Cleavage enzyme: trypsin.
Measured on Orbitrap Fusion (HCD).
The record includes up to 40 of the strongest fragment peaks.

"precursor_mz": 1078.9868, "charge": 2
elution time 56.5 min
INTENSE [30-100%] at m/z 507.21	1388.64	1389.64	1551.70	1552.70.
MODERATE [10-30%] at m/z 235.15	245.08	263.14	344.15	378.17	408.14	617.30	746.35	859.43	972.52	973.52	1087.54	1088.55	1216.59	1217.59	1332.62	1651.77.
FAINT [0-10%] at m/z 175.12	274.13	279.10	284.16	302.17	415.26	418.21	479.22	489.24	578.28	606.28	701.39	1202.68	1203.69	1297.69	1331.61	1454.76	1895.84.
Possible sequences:
* VYDEVYGDEDLLEQANER (prob. 0.99)
Modifications: none
Chemical formula: C92H137N23O37
Theoretical neutral mass: 2155.9546 Da
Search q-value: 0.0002
Measured neutral mass: 2155.959 Da
Peak identities:
m/z 175.12: y1
m/z 235.15: a2
m/z 245.08: int(DE)
m/z 263.14: b2
m/z 279.10: int(YD)
m/z 344.15: int(DEV)
m/z 378.17: b3
m/z 408.14: int(YDE)
m/z 418.21: y3
m/z 479.22: a4
m/z 489.24: y4
m/z 507.21: b4
m/z 578.28: a5
m/z 606.28: b5
m/z 617.30: y5
m/z 746.35: y6
m/z 859.43: y7
m/z 972.52: y8
m/z 973.52: y8 M+1
m/z 1087.54: y9
m/z 1088.55: y9 M+1
m/z 1216.59: y10
m/z 1217.59: y10 M+1
m/z 1331.61: y11
m/z 1388.64: y12
m/z 1551.70: y13